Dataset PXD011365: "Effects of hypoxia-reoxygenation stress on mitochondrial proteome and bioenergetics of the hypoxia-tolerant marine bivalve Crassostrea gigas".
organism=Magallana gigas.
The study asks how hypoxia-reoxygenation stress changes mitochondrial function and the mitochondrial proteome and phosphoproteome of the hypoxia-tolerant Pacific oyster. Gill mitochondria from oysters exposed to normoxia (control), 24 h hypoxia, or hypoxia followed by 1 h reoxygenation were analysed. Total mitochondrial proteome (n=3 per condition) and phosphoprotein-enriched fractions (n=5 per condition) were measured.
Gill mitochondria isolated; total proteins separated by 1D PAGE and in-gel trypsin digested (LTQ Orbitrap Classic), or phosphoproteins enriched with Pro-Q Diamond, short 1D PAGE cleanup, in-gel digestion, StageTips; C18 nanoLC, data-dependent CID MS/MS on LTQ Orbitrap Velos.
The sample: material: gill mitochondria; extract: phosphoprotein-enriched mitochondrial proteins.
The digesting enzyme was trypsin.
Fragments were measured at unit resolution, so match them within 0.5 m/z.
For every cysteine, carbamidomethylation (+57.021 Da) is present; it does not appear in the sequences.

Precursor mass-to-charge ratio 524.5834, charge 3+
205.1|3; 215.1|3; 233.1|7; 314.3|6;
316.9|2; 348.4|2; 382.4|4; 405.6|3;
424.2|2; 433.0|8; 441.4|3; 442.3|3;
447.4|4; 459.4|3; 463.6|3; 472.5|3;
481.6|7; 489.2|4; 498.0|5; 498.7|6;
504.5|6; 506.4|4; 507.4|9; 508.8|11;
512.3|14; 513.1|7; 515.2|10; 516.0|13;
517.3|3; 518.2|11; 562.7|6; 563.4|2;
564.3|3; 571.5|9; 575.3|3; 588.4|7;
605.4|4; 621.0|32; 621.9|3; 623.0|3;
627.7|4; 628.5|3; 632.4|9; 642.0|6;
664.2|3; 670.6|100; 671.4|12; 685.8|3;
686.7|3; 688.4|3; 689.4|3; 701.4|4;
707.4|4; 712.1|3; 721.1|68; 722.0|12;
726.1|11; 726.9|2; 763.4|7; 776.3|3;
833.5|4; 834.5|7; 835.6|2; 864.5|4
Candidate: MTVVQSYMGGAHYK
Chance of being right: 99%
Mods: none; Monoisotopic mass: 1570.7272 Da; Error: +0.7 ppm; Explained intensity: 50%; Backbone bonds with an ion: 9 of 13; Observed mass: 1570.728 Da
Fragment annotation: y4+ (518.2), y5+ (575.3), y6+ (632.4), y7+ (763.4), y9++ (507.4), y10++ (571.5), y11++ (621.0), y12++ (670.6), y13++ (721.1), b2+ (233.1), a2+ (205.1)